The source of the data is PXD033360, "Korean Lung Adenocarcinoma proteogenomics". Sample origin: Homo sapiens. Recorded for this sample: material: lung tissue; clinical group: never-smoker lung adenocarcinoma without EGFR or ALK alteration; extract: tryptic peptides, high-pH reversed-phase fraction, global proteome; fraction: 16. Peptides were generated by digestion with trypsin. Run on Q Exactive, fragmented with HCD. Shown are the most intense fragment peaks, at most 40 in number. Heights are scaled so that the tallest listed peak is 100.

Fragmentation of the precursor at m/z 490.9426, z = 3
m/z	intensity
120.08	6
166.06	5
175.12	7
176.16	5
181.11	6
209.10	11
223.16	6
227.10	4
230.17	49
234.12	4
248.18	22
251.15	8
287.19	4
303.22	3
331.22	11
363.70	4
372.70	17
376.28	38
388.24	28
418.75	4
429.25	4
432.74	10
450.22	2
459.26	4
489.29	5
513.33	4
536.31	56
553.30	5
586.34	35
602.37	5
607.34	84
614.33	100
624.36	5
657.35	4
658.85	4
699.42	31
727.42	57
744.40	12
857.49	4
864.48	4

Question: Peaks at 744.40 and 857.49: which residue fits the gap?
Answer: The match is leucine or isoleucine (L/I): gap 113.09, residue mass 113.08.

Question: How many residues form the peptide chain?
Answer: It has 9 residues.

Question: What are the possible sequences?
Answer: [+229.1629]-TGPELHAC[+57.0215]K[+229.1629]
Estimated probability: 99%
Other candidates: nothing close

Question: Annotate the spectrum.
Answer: y1 (376.28) | y2 (536.31) | y3 (607.34) | y4 (744.40) | y4^2 (372.70) | y5 (857.49) | y5^2 (429.25) | b1 (331.22) | b2 (388.24) | b4 (614.33) | b5 (727.42) | b6 (864.48) | b6^2 (432.74) | b7-H2O^2 (459.26) | a1 (303.22) | a4 (586.34) | a5 (699.42) | int. HA-CO (181.11) | int. HA (209.10) | int. LH-CO (223.16) | int. PE (227.10) | int. LH (251.15) | cleaved tag (230.17)

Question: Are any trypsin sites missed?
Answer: No.

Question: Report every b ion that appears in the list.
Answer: b1, b2, b4, b5 and b6.

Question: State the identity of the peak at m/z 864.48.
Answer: The peak at m/z 864.48 belongs to b6, i.e. the first 6 residues (TGPELH), charge 1+.

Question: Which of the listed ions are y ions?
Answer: y1, y2, y3, y4 and y5.